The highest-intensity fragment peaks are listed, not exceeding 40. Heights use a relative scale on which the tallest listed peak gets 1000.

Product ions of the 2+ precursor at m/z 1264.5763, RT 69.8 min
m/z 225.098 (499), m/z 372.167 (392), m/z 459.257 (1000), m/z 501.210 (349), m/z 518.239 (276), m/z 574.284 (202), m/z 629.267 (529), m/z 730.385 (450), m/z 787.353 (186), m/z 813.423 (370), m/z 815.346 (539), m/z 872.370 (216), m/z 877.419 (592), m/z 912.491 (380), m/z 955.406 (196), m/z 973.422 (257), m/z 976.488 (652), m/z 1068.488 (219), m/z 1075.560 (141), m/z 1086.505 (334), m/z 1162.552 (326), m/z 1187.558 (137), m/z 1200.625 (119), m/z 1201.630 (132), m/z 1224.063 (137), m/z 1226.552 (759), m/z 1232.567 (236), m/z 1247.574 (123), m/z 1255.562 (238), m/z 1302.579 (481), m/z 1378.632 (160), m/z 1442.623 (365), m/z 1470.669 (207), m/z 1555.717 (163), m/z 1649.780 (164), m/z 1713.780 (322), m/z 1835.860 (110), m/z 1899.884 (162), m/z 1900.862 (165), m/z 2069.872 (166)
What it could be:
1. SHFEQWGTLTDC[+47.9847]VVM[+15.9949]RDPNTK, probability 0.90
Precursor neutral mass: 2527.138 Da
Order taken from the database: S1-H2, P18-K21
Interpreted peaks: 225.10 = b2 | 372.17 = b3 | 459.26 = y4 | 501.21 = b4 | 518.24 = internal VM[+15.9949]RD | 574.28 = y5 | 629.27 = b5 | 730.39 = y6 | 787.35 = a6 | 813.42 = y7-CH4SO | 815.35 = b6 | 872.37 = b7 | 877.42 = y7 | 912.49 = y8-CH4SO | 955.41 = b8-H2O | 973.42 = b8 | 976.49 = y8 | 1068.49 = b9-H2O | 1075.56 = y9 | 1086.51 = b9 | 1162.55 = y10-CH4SO | 1187.56 = b10 | 1226.55 = y10 | 1232.57 = parent-CH4SO++ | 1255.56 = parent-H2O++ | 1302.58 = b11 | 1378.63 = y12-CH4SO | 1442.62 = y12 | 1555.72 = y13 | 1649.78 = y15-CH4SO | 1713.78 = y15 | 1835.86 = y16-CH4SO | 2069.87 = b17

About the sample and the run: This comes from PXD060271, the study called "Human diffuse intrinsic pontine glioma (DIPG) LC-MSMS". Taxon: Homo sapiens. Sample conditions: material: cells; extract: anti-Flag immunoprecipitation. The sample was digested using trypsin. Run on Q Exactive HF, fragmented with HCD.